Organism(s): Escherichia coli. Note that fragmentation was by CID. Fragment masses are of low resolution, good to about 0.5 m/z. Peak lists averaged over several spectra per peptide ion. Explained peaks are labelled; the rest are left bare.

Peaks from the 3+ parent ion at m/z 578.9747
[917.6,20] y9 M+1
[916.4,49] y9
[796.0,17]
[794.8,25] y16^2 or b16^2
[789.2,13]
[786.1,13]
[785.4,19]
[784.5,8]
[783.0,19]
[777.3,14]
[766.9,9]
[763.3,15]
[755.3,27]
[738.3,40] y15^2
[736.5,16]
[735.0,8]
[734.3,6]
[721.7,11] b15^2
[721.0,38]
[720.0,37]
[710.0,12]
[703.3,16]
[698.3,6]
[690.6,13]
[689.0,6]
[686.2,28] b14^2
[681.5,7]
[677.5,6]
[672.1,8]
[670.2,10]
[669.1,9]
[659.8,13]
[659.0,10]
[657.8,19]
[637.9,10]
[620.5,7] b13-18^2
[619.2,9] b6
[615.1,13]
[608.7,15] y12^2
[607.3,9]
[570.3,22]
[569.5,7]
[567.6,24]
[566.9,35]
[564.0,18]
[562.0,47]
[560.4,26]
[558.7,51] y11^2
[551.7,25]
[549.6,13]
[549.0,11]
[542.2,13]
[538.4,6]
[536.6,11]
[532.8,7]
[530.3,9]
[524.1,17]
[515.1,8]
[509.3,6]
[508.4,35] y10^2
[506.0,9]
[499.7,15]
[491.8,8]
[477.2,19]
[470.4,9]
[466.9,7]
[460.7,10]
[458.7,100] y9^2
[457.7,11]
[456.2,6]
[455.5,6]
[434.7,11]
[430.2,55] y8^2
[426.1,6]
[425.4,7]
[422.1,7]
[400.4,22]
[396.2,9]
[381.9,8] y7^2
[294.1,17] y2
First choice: M(ox)IDGSVTVGPNAVLAFK
Match probability: 0.98
Modified residues: oxidation on M1
Chemical formula: C77H127N19O24S
Share of listed intensity explained: 34%